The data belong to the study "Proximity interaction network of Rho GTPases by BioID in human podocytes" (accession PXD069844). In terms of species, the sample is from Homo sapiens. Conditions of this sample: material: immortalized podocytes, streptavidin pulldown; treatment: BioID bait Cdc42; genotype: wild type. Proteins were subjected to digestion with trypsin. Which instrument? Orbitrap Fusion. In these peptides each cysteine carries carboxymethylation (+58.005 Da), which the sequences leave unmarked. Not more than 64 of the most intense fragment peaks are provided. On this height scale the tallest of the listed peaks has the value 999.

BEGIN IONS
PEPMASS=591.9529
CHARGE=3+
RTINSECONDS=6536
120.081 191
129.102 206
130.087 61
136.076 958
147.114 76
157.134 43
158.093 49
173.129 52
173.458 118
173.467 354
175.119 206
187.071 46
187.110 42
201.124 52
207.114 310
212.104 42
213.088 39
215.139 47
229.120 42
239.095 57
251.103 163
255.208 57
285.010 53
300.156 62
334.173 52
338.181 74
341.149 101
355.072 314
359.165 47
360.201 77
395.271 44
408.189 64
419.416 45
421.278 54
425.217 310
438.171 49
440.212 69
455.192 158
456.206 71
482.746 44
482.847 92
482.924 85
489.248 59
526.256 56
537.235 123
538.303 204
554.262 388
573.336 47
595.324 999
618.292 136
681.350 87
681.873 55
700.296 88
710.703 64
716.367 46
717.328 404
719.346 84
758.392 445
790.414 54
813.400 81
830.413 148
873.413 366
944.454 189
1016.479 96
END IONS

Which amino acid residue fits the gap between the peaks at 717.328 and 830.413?
Gap 113.085: leucine or isoleucine (L/I), residue mass 113.084.

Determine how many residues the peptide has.
Residues: 15.

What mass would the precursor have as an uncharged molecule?
Applying (m/z − 1.00728) × 3 yields 1772.837 Da.

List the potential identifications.
NPDQVYLADYGLSYR
Assignment confidence: 0.99

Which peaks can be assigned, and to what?
136.076 immonium Y, 158.093 y1-NH3, 173.129 internal LS-CO, 175.119 y1, 187.071 internal AD, 201.124 internal LS, 212.104 b2, 213.088 internal PD, 251.103 internal SY, 300.156 internal LAD, 338.181 y2, 341.149 internal PDQ, 408.189 y3-NH3, 425.217 y3, 438.171 b4-NH3, 455.192 b4, 537.235 b5-NH3, 538.303 y4, 554.262 b5, 595.324 y5, 700.296 b6-NH3, 716.367 internal PDQVYL, 717.328 b6, 758.392 y6, 830.413 b7, 873.413 y7, 944.454 y8, 1016.479 b9

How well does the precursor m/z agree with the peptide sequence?
The calculated value is m/z 591.9529, and the resulting error is -0.1 ppm.

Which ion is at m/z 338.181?
You are looking at y2 at m/z 338.181, which corresponds to the last 2 residues (YR), charge 1+.

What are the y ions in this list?
y1, y2, y3, y4, y5, y6, y7 and y8.

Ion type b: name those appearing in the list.
b2, b4, b5, b6, b7 and b9.